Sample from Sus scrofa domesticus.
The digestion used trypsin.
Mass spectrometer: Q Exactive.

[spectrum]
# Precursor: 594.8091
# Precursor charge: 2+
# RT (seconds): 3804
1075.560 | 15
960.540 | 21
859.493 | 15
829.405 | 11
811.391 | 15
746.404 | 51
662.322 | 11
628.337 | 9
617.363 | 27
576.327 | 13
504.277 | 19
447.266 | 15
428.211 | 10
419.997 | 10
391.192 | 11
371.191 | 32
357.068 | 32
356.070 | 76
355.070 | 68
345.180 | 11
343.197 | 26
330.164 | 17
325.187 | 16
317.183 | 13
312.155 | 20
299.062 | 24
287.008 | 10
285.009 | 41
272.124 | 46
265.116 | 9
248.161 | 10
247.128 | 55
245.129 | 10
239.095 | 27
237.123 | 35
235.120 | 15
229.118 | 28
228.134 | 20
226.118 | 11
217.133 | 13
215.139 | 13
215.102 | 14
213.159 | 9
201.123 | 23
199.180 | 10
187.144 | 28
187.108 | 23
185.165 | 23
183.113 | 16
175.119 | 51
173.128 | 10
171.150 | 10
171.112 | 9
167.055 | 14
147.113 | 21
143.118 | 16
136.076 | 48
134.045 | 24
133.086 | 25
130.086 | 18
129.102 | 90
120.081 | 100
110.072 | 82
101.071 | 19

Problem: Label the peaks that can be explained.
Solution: [(101.07, "imm. Q"), (134.05, "y1"), (187.11, "a2"), (215.10, "b2"), (229.12, "y2-H2O"), (247.13, "y2"), (272.12, "b3"), (343.20, "a4"), (371.19, "b4"), (811.39, "b9-H2O"), (829.41, "b9")]

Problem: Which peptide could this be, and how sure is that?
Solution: VDGVVQSSGILD (secure, 99%)

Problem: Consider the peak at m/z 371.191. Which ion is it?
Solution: The signal at m/z 371.191 is annotated b4: the first 4 residues (VDGV), charge 1+.

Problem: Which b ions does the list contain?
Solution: b2, b3, b4 and b9.

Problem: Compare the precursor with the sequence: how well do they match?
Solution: The theoretical value, m/z 594.8090, yields a relative error of +0.2 ppm.

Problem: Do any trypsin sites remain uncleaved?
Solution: There are none.